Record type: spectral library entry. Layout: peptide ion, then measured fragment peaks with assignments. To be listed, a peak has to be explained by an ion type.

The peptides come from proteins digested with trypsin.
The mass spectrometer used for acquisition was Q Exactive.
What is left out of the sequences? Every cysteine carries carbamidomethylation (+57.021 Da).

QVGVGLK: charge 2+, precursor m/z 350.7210
<pre>
1. mz[129.102]=437 (y1-18)
2. mz[130.086]=233 (y1-17)
3. mz[143.118]=60 (int(GL-28))
4. mz[147.113]=389 (y1)
5. mz[157.097]=54 (int(VG))
6. mz[171.113]=24 (int(GL))
7. mz[200.139]=185 (a2)
8. mz[210.124]=79 (b2-18)
9. mz[211.108]=112 (b2-17)
10. mz[214.119]=109 (int(GVG))
11. mz[228.134]=31 (b2)
12. mz[237.158]=12 (y5^2)
13. mz[242.186]=15 (y2-18)
14. mz[260.197]=83 (y2)
15. mz[267.145]=42 (b3-18)
16. mz[268.129]=23 (b3-17)
17. mz[286.692]=19 (y6^2)
18. mz[299.208]=127 (y3-18)
19. mz[317.218]=649 (y3)
20. mz[327.203]=51 (int(GVGL))
21. mz[341.716]=992 (prec-18^2)
22. mz[366.213]=65 (b4-18)
23. mz[367.197]=42 (b4-17)
24. mz[398.276]=16 (y4-18)
25. mz[416.286]=81 (y4)
26. mz[423.235]=392 (b5-18)
27. mz[424.218]=48 (b5-17)
28. mz[473.308]=999 (y5)
29. mz[536.319]=123 (b6-18)
30. mz[554.331]=35 (b6)
31. mz[572.376]=89 (y6)
</pre>
Reliability: 0.99